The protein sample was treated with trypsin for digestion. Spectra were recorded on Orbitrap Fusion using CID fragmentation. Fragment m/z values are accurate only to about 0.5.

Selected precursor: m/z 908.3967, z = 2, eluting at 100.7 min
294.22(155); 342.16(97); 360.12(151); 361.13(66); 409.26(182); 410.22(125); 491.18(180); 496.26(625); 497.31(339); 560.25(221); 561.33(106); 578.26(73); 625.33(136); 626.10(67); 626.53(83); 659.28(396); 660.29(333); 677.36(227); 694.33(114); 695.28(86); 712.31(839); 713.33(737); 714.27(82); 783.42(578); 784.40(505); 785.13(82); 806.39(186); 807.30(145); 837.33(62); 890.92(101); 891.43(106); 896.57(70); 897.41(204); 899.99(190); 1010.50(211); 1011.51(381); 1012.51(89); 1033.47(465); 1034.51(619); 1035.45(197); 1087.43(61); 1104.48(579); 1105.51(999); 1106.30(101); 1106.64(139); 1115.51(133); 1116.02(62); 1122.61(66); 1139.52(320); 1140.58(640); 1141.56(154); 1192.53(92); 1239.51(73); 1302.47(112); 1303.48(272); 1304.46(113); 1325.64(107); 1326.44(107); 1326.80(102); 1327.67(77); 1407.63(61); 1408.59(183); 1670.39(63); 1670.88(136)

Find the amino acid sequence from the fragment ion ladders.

Precursor at m/z 908.3967 and 2+, hence neutral mass 1814.779 Da.

y series from the C-terminal end, starting value H2O + H+ (19.018):
y2 294.22: +275.20 = a mass that would fit C(+57.02) + D, or F + K/Q, or K/Q + M(+15.99)
y3 409.26: +115.04 = D
y4 496.26: +87.00 = S
y5 625.33: +129.07 = E
y6 712.31: +86.98 = S
y7 783.42: +71.11 = A
y8 896.57: +113.15 = L/I
y9 1010.50: +113.93 = N
y10 1139.52: +129.02 = E
y? 1325.64: +186.12 = a mass that would fit W, or A + D, or E + G, or S + V
Gap from the last y ion to MH+: 490.15 = a gap, left open

b ions, from the N-terminus, starting at a proton (1.007):
b? 360.12: +359.11 = a gap, left open
b? 491.18: +131.06 = M
b? 578.26: +87.08 = S
b? 677.36: +99.10 = V
b? 806.39: +129.03 = E
b? 1033.47: +227.08 = a mass that would fit A + R, or K/Q + V, or L/I + N
b? 1104.48: +71.01 = A
b? 1407.63: +303.15 = a mass that would fit F + R, or M(+15.99) + R
(MH+ - H2O) less the final b ion: 390.15 = a gap, left open

These singly charged ions give only part of the sequence: [359.11]MSVENLASESD[275.20]. Leu and Ile weigh the same, so both are written L.

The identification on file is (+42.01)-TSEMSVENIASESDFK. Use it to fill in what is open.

(+42.01)-TSE weighs 359.133, for the gap of 359.11.
FK weighs 275.163, for the gap of 275.20.
Its calculated mass is 1814.788 Da, and the precursor gives 1814.779.

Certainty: very strong, 99%
Assigned peaks:
m/z 712.31: y6
m/z 496.26: y4
m/z 1104.48: b10
m/z 783.42: y7
m/z 1033.47: b9
m/z 659.28: b6-H2O
m/z 1139.52: y10
m/z 1303.48: b12-NH3
m/z 677.36: b6
m/z 560.25: b5-H2O
m/z 1010.50: y9
m/z 806.39: b7
m/z 409.26: y3
m/z 491.18: b4
m/z 294.22: y2
m/z 360.12: b3
m/z 625.33: y5
m/z 694.33: y6-H2O
m/z 1304.46: b12-NH3 isotope
m/z 1302.47: b12-H2O
m/z 1325.64: y12
m/z 561.33: b5-H2O isotope
m/z 342.16: b3-H2O
m/z 578.26: b5
m/z 896.57: y8
m/z 1122.61: y10-NH3
m/z 837.33: y15^2+
m/z 1087.43: b10-NH3
m/z 1407.63: b13